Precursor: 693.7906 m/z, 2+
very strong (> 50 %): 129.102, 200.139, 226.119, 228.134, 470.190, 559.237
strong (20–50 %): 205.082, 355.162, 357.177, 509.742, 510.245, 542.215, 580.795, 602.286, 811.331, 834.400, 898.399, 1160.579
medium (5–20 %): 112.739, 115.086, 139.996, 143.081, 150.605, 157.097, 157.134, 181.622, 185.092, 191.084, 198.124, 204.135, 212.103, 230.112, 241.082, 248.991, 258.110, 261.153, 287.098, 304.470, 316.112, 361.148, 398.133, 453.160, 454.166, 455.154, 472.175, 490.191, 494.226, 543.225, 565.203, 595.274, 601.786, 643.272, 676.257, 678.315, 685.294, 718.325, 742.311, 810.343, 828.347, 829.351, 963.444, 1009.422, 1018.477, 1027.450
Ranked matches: {"NIEGGGDGQPQEDA": "85%"}
Mods: none
Chemical formula: C54H83N17O26
Bond coverage: 5 of 13
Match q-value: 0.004
Source protein: NAD(P)H-quinone oxidoreductase subunit M, chloroplastic (ndhM, Q2V2S7)
Species: Arabidopsis thaliana
Neutral mass: 1385.567 Da
Termini: one end was not made by the enzyme
Order not fixed by the main ion series: N1-I2, G4-D7, G8-Q9, P10-E12, D13-A14
Peak assignments:
* 559.24 = y5
* 200.14 = a2
* 228.13 = b2
* 470.19 = internal-PQED
* 355.16 = internal-PQE
* 205.08 = y2
* 542.22 = y5-NH3
* 357.18 = b3
* 316.11 = y3-H2O
* 828.35 = b9
* 287.10 = internal-GGGD
* 810.34 = b9-H2O
* 643.27 = b7

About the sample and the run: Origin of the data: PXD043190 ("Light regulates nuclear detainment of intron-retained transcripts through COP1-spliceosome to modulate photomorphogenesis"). organism=Arabidopsis thaliana. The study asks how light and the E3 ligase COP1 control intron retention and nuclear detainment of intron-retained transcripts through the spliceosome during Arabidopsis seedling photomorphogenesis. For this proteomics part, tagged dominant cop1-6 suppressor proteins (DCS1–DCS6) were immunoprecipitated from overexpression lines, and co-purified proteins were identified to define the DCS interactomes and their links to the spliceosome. Experimental condition: genotype: DCS2 overexpression (YFP tag); treatment: immunoprecipitation bait DCS2 (YFP tag). Proteins were cut into peptides with trypsin. The measurements used Orbitrap Fusion as the mass spectrometer and HCD for fragmentation.